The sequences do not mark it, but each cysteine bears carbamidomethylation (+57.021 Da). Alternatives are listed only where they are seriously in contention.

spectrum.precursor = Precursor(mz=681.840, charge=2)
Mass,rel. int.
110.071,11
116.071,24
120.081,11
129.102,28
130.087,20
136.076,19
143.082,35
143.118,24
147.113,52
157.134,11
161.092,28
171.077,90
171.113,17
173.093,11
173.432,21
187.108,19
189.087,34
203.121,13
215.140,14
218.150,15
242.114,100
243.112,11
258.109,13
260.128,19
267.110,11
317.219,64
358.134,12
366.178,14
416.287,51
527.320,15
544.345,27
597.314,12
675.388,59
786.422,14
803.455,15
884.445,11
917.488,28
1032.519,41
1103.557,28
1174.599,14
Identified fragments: 129.102 y1-H2O; 130.087 y1-NH3; 143.082 int AA; 143.118 int GI-CO; 147.113 y1; 161.092 a2; 171.077 b2-H2O; 171.113 int GI; 173.093 int TA; 189.087 b2; 242.114 b3-H2O; 258.109 int AAD; 260.128 b3; 317.219 y3; 416.287 y4; 527.320 y5-NH3; 544.345 y5; 675.388 y6; 786.422 y7-NH3; 803.455 y7; 917.488 y8; 1032.519 y9; 1103.557 y10; 1174.599 y11
ID: STAADNQMQVGIK
Confidence: 0.99
Mods: none; Chemical formula: C55H95N17O21S; Share of listed intensity explained: 78%; Neutral mass: 1361.665 Da; Peptide ends: one end was not made by the enzyme

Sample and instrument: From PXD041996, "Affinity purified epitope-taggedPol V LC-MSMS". The sample analysed here came from Arabidopsis thaliana. Conditions of this sample: strain: T87 cell line; material: cultured cells; genotype: stably expressing 3xFLAG-10xHis-NRPE1 and GFP; extract: anti-FLAG affinity purified Pol V complex; medium: JPL3 medium. The proteins underwent trypsin digestion. Instrument: Q Exactive (fragmentation by HCD).